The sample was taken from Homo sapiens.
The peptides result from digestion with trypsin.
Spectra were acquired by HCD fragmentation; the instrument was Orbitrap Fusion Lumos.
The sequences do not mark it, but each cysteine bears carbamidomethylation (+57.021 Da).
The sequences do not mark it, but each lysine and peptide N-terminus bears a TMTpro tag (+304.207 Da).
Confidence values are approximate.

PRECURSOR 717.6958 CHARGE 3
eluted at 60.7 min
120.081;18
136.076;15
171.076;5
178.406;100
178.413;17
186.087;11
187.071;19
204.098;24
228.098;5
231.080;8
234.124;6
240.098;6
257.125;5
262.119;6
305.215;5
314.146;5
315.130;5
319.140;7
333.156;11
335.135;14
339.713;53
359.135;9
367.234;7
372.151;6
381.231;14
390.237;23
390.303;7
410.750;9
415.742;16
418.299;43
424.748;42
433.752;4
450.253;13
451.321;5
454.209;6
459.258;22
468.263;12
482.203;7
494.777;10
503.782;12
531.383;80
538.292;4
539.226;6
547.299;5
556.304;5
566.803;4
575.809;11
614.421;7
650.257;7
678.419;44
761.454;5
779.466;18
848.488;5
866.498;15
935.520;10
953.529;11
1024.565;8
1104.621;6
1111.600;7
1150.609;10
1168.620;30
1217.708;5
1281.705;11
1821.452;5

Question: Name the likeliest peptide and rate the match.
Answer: IIM(+15.99)TSSASGIYGNFGQAN
Posterior probability: 0.99

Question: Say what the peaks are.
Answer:
- F immonium, 120.081
- Y immonium, 136.076
- y2-H2O, 186.087
- y2-NH3, 187.071
- y2, 204.098
- int(NF-CO), 234.124
- int(GQA), 257.125
- int(NF), 262.119
- whole tag, 305.215
- y3-H2O, 314.146
- y3-NH3, 315.130
- int(GNF), 319.140
- int(FGQ), 333.156
- int(YGN), 335.135
- y4-NH3, 372.151
- a1, 390.303
- b1, 418.299
- int(YGNF), 482.203
- b2, 531.383
- b3-CH4SO, 614.421
- b3, 678.419
- b4-H2O, 761.454
- b4, 779.466
- b5-H2O, 848.488
- b5, 866.498
- b6-H2O, 935.520
- b6, 953.529
- b7, 1024.565
- b9-CH4SO, 1104.621
- b8, 1111.600
- b9-H2O, 1150.609
- b9, 1168.620
- b10-CH4SO, 1217.708
- b10, 1281.705

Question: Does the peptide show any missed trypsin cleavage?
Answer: No site was missed.

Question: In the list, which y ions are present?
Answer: y2.

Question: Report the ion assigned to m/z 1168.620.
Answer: m/z 1168.620 is b9: the first 9 residues (IIMTSSASG), charge 1+.

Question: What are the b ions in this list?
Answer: b1, b2, b3, b4, b5, b6, b7, b8, b9 and b10.